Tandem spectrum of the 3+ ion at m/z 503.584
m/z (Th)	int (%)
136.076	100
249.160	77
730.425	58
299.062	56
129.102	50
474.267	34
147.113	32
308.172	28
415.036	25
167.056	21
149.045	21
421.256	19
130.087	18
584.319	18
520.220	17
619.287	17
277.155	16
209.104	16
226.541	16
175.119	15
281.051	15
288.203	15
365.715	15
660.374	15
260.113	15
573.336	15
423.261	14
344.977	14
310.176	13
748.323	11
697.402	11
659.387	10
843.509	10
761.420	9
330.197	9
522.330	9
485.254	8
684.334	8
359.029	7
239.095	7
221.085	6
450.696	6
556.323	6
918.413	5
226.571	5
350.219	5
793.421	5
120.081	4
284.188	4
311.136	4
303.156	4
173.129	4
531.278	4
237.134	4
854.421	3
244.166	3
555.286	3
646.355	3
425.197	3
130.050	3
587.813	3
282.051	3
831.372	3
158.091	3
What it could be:
1. RM[+15.9949]SEVETSVGEIR (0.99)
Matched intensity: 18% | Cleavages seen: 8 of 12 | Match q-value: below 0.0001 | Organism: Fervidobacterium pennivorans | Stretches of unproven order: R1-E4, G10-E11
Annotation: {"175.119": "y1", "288.203": "y2", "474.267": "y4", "573.336": "y5", "660.374": "y6", "761.420": "y7", "520.220": "b4", "619.287": "b5", "748.323": "b6", "425.197": "b7++", "158.091": "y1-NH3", "555.286": "b5-CH4SO", "684.334": "b6-CH4SO", "831.372": "b7-H2O", "918.413": "b8-H2O"}

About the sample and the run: Sample species: Fervidobacterium pennivorans DSM 9078. Conditions of this sample: strain: DSM 9078; genome: CP003260. Digestion: trypsin. Acquired on Orbitrap Exploris 480.